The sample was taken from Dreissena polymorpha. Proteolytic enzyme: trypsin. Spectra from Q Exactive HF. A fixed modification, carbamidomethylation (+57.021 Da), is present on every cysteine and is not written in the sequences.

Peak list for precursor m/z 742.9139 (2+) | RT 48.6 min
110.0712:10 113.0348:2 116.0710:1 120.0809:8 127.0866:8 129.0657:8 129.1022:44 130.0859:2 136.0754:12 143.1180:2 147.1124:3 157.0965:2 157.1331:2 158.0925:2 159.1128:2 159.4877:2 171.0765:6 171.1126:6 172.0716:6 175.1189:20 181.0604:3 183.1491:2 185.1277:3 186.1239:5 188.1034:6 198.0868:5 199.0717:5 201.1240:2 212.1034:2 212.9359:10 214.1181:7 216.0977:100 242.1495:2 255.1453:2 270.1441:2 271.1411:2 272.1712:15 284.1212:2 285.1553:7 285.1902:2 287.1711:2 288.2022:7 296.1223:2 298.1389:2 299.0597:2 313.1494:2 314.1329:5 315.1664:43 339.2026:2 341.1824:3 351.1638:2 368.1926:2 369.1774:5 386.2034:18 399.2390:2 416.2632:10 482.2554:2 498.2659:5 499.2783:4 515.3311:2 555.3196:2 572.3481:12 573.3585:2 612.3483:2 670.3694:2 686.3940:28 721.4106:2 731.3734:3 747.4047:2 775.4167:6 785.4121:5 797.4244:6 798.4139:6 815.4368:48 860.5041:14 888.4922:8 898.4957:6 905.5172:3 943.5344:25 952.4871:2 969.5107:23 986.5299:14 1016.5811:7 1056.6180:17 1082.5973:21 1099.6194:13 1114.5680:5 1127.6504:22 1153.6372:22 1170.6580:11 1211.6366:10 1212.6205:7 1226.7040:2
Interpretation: TNVALK[Carbamyl]ENGVQLR (prob. 90%)
Matched intensity: 65% | Cleavages seen: 11 of 12 | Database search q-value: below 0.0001 | Measured neutral mass: 1483.813 Da
Matched peaks: 216.0977 = b2, 815.4368 = y7, 129.1022 = internal GV-CO, 315.1664 = b3, 686.3940 = y6, 969.5107 = y8-NH3, 1153.6372 = y10-NH3, 1082.5973 = y9-NH3, 175.1189 = y1, 386.2034 = b4, 986.5299 = y8, 1099.6194 = y9, 572.3481 = y5, 1170.6580 = y10, 416.2632 = y3, 214.1181 = internal NV, 288.2022 = y2, 285.1553 = internal NVA, 188.1034 = a2, 797.4244 = y7-H2O, 171.1126 = internal VA, 172.0716 = internal NG, 798.4139 = y7-NH3, 186.1239 = internal NV-CO, 199.0717 = b2-NH3, 198.0868 = b2-H2O, 369.1774 = b4-NH3, 185.1277 = internal AL, 368.1926 = b4-H2O, 298.1389 = b3-NH3, 157.1331 = internal AL-CO, 952.4871 = b9-H2O, 287.1711 = a3, 515.3311 = y4, 285.1902 = internal LK[Carbamyl], 157.0965 = internal GV, 158.0925 = y1-NH3, 143.1180 = internal VA-CO, 555.3196 = y5-NH3, 399.2390 = y3-NH3, 482.2554 = b5-NH3, 242.1495 = internal QL, 271.1411 = internal NGV